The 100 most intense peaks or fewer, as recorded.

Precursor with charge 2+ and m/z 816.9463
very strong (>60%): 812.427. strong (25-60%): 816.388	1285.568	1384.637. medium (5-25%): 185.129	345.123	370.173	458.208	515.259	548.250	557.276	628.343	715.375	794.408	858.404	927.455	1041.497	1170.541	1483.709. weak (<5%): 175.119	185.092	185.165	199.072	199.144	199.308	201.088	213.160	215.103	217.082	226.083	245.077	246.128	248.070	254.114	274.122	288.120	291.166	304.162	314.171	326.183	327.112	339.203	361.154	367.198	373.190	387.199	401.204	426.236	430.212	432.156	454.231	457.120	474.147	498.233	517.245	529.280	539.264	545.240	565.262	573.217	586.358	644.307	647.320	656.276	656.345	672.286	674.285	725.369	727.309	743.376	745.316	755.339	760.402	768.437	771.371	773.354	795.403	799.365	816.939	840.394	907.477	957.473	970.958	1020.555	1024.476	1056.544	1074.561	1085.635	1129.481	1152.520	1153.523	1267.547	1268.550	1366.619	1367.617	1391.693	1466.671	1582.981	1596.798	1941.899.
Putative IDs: {"IKEQNIIFVPC(cam)SGK": "low"}
Observed mass: 1631.878 Da
What each peak is: 291.166 y3, 454.231 y8²⁺, 548.250 y5, 647.320 y6, 715.375 b12²⁺, 760.402 y13²⁺, 816.939 precursor²⁺, 907.477 y8, 1020.555 y9, 1085.635 b9, 1391.693 y12

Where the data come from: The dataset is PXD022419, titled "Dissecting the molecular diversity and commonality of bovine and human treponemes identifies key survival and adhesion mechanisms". Enzymatic digestion was performed using trypsin. The instrument used was Q Exactive.